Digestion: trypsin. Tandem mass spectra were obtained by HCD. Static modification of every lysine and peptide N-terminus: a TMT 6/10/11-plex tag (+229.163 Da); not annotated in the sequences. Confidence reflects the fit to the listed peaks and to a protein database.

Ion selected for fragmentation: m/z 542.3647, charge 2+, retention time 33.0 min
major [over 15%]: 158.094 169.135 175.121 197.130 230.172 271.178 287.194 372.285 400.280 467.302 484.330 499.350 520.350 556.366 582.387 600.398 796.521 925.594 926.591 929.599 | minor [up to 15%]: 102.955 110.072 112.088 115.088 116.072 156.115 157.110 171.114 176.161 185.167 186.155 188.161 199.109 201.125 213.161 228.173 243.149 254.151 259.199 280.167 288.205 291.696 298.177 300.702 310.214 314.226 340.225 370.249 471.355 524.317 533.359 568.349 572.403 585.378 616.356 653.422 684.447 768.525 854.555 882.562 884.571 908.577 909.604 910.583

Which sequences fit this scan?
1) GLVTPVLR (firm, 99%)

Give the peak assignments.
175.121 y1+
600.398 b4+
499.350 b3+
400.280 b2+
230.172 intact tag
582.387 b4-H2O+
796.521 b6+
271.178 y2-NH3+
372.285 a2+
287.194 b1+
197.130 PV internal
467.302 y4-NH3+
169.135 PV-CO internal
158.094 y1-NH3+
484.330 y4+
768.525 a6+
471.355 a3+
684.447 y6+
112.088 imm R-NH3
909.604 b7+
572.403 a4+
310.214 PVL internal
288.205 y2+
259.199 a1+
585.378 y5+
298.177 VTP internal
199.109 TP internal
185.167 LV-CO internal
568.349 y5-NH3+
280.167 VTP-H2O internal
201.125 VT internal
157.110 y1-H2O+
533.359 parent-H2O++
370.249 y3-NH3+
213.161 LV internal
171.114 TP-CO internal

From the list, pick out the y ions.
y1, y2, y4, y5 and y6.

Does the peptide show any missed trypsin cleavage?
None present.